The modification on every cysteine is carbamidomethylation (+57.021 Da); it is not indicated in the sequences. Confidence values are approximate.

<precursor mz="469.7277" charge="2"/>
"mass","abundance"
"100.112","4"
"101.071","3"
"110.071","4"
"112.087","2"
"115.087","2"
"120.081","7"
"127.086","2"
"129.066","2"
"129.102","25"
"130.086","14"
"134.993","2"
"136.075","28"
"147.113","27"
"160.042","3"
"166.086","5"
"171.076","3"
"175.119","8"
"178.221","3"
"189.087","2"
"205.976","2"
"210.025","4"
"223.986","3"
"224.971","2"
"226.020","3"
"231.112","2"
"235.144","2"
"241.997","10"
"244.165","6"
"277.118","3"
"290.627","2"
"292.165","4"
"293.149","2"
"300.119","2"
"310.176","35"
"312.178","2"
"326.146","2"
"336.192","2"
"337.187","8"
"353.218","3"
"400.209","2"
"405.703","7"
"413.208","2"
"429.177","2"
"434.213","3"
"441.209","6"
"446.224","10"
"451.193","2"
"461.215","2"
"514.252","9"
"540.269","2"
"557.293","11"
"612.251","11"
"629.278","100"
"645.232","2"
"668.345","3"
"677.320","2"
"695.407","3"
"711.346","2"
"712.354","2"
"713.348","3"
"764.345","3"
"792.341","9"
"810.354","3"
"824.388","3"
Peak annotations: {"147.113": "y1", "310.176": "y2", "400.209": "b3", "514.252": "b4", "629.278": "b5", "792.341": "b6", "129.102": "y1-H2O", "130.086": "y1-NH3", "292.165": "y2-H2O", "293.149": "y2-NH3", "612.251": "b5-NH3", "764.345": "a6", "461.215": "precursor-NH3(2+)", "112.087": "imm(R-NH3)", "136.075": "imm(Y)"}
Leading candidate: RGWNDYK
How sure: 90%
Modified residues: none
Chemical formula: C42H59N13O12
Error: +0.2 ppm
Precursor neutral mass: 937.441 Da
Peptide ends: one end was not made by the enzyme

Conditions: The material is from Homo sapiens. Protease: trypsin. Recorded with HCD fragmentation (instrument: Orbitrap Fusion Lumos).